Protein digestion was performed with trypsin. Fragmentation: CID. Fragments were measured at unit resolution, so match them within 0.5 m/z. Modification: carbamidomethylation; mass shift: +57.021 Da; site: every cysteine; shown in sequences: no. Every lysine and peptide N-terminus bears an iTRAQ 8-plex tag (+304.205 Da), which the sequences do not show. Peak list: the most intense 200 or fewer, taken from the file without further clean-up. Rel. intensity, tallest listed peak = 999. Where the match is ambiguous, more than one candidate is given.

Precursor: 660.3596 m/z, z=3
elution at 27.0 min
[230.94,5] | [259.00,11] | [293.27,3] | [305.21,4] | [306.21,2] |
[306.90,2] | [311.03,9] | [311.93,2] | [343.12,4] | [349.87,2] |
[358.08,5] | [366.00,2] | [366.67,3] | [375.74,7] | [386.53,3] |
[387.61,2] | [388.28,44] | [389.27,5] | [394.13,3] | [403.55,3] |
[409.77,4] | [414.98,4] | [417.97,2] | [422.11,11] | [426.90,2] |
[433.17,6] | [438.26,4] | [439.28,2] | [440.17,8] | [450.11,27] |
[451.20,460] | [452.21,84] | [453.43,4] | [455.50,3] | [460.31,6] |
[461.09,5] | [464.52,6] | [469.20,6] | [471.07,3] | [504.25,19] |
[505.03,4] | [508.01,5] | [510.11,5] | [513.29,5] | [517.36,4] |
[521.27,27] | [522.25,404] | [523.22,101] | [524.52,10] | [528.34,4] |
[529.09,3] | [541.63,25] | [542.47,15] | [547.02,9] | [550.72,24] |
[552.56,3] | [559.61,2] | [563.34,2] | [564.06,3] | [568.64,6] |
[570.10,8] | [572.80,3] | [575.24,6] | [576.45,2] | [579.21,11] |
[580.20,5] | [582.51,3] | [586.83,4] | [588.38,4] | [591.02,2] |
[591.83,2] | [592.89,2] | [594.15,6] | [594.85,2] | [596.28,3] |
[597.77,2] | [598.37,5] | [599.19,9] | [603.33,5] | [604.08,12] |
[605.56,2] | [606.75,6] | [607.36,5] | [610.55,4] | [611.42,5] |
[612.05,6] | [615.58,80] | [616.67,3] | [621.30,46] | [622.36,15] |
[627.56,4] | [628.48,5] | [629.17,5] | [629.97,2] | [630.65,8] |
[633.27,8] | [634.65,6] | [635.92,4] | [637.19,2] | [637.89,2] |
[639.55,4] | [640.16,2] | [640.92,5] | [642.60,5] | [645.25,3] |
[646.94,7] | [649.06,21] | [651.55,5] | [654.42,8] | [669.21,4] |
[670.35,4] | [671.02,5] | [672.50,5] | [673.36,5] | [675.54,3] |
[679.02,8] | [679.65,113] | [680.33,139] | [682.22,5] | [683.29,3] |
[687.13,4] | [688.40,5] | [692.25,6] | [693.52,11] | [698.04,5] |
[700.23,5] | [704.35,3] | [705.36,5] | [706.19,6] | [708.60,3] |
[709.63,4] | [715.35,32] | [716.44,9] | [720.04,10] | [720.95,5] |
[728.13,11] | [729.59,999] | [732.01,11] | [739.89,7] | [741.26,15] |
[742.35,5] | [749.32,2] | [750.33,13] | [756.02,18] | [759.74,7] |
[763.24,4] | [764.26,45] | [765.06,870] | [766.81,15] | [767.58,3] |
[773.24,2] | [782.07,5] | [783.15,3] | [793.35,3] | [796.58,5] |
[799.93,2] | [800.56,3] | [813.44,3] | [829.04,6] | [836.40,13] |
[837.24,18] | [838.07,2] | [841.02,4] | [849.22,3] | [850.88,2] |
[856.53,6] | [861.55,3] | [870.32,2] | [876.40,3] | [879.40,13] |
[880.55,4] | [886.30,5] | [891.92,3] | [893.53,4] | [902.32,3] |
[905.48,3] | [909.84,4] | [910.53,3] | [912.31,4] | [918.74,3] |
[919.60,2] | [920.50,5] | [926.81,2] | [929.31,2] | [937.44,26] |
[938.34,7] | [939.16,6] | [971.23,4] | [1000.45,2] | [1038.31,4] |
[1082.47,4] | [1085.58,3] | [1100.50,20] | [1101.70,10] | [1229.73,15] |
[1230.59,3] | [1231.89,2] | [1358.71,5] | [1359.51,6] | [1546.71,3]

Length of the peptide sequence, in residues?
Peptide length = 12 residues.

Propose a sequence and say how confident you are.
{"DLATMTYEEVAK": "99%"}

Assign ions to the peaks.
y1 = 451.20 | y1 iso1 = 452.21 | y2 = 522.25 | y2 iso1 = 523.22 | b7-H2O²⁺ = 541.63 | b7²⁺ = 550.72 | b8²⁺ = 615.58 | y3 = 621.30 | y3 iso1 = 622.36 | b9²⁺ = 679.65 | b10²⁺ = 729.59 | b11²⁺ = 765.06 | b6 = 937.44 | b6 iso1 = 938.34